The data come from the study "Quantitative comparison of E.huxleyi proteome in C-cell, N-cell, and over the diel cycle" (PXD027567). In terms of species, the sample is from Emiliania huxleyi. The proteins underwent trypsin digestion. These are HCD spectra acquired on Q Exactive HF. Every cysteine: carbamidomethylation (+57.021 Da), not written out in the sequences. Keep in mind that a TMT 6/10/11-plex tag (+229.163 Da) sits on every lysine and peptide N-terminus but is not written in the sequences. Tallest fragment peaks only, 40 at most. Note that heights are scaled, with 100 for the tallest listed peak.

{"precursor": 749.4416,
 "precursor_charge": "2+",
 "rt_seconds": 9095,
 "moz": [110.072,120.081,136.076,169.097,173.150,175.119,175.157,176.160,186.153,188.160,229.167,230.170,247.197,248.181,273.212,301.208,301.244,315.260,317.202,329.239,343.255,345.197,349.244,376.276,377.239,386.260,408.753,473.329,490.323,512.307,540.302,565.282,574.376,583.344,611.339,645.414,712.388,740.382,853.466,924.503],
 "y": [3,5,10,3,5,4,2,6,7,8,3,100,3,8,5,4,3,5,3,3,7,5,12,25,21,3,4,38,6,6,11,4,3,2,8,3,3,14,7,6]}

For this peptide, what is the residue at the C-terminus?
K, that is, lysine.

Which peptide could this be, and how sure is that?
FYAELATPK
Certainty: 0.99

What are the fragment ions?
376.276 [y1] | 473.329 [y2] | 574.376 [y3] | 645.414 [y4] | 377.239 [b1] | 540.302 [b2] | 611.339 [b3] | 740.382 [b4] | 853.466 [b5] | 924.503 [b6] | 349.244 [a1] | 512.307 [a2] | 583.344 [a3] | 712.388 [a4] | 120.081 [F immonium] | 136.076 [Y immonium] | 230.170 [tag ion]